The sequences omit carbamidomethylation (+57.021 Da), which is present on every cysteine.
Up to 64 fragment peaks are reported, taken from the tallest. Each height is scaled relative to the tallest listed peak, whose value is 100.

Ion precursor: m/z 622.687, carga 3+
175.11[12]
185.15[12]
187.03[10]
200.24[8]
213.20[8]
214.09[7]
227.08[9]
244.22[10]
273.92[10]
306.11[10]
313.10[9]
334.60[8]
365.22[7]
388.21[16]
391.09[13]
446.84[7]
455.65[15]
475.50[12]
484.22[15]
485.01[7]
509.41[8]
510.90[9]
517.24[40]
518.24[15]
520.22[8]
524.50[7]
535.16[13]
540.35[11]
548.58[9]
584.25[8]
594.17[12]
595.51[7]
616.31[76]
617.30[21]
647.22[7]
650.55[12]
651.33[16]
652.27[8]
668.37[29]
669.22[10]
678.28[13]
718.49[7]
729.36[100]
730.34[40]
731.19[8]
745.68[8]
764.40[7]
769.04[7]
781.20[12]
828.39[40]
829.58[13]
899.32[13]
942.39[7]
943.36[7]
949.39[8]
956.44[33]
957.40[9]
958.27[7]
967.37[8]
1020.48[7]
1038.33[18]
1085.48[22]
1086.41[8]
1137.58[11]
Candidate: QIAINAGLEGAVIVENVR
Est. probability: 99%
PTMs: none
Calculated monoisotopic mass: 1865.0371 Da
Bonds covered: 13 of 17
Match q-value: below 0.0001
Protein match: Chaperonin GroEL (groEL, D6GT67)
Residues: 452-469
Protein's organism: Filifactor alocis
Observed mass: 1865.039 Da
Peak annotations: 175.11 -> y1 +R, 273.92 -> y2 +V, 388.21 -> y3 +N, 517.24 -> y4 +E, 616.31 -> y5 +V, 729.36 -> y6 +I, 365.22 -> y6++, 828.39 -> y7 +V, 899.32 -> y8 +A, 956.44 -> y9 +G, 1085.48 -> y10 +E, 313.10 -> b3 +QIA, 540.35 -> b5 +IN, 668.37 -> b7 +AG, 781.20 -> b8 +L, 455.65 -> b9++ +E, 967.37 -> b10 +G, 484.22 -> b10++, 1038.33 -> b11 +A, 1137.58 -> b12 +V, 594.17 -> b6-NH3, 651.33 -> b7-NH3, 764.40 -> b8-NH3, 446.84 -> b9-H2O++, 949.39 -> b10-H2O, 1020.48 -> b11-H2O, 510.90 -> b11-H2O++, 518.24 -> y4 iso1, 617.30 -> y5 iso1, 652.27 -> b7-NH3 iso1, 669.22 -> b7 iso1, 730.34 -> y6 iso1, 829.58 -> y7 iso1, 957.40 -> y9 iso1, 1086.41 -> y10 iso1

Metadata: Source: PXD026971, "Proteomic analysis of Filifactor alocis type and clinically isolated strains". Taxon: Filifactor alocis. Conditions of this sample: material: cells; medium: fastidious anaerobe agar; time: 3 days; extract: tryptic digest (PreOmics iST). The enzyme used for digestion was trypsin. The spectra come from Orbitrap Fusion, and fragmentation was by HCD. The fragment scans are low resolution (about ±0.5 m/z).